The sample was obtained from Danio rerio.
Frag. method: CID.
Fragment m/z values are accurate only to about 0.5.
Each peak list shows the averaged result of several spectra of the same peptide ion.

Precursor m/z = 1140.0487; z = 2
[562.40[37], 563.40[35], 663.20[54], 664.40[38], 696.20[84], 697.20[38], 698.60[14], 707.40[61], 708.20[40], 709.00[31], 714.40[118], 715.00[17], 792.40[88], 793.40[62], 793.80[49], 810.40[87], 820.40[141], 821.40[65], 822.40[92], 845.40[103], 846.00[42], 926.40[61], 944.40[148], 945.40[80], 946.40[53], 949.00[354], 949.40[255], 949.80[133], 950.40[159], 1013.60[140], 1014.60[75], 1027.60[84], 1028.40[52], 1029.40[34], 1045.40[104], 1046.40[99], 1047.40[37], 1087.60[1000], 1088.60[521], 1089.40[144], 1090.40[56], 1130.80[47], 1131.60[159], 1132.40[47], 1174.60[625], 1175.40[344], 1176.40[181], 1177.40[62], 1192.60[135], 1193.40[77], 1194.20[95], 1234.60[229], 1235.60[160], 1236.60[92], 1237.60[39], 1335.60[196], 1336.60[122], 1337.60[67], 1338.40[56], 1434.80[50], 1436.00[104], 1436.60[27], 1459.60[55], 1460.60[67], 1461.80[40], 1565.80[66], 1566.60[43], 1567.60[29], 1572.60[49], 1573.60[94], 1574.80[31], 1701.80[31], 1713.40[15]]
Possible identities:
  Q[-17.0265]AAEPSFMVTFPAVIESGSEAK | 0.90
Modified residues: cyclisation to pyroglutamate on Q1
Intensity explained: 63%
Order not fixed by the main ion series: Q1-A3, P5-F7, P12-V14, S17-K22
Peaks accounted for: 696.20 b7-18; 707.40 y7; 714.40 b7; 820.40 y8; 821.40 y8+i; 845.40 b8; 926.40 b9-18; 944.40 b9; 945.40 b9+i; 949.00 y18^2; 1013.60 y19^2; 1027.60 b10-18; 1045.40 b10; 1087.60 y11; 1088.60 y11+i; 1174.60 b11-18; 1175.40 b11-18+i; 1192.60 b11; 1193.40 b11+i; 1234.60 y12; 1235.60 y12+i; 1335.60 y13; 1336.60 y13+i; 1434.80 y14; 1459.60 b14; 1565.80 y15; 1572.60 b15; 1701.80 b16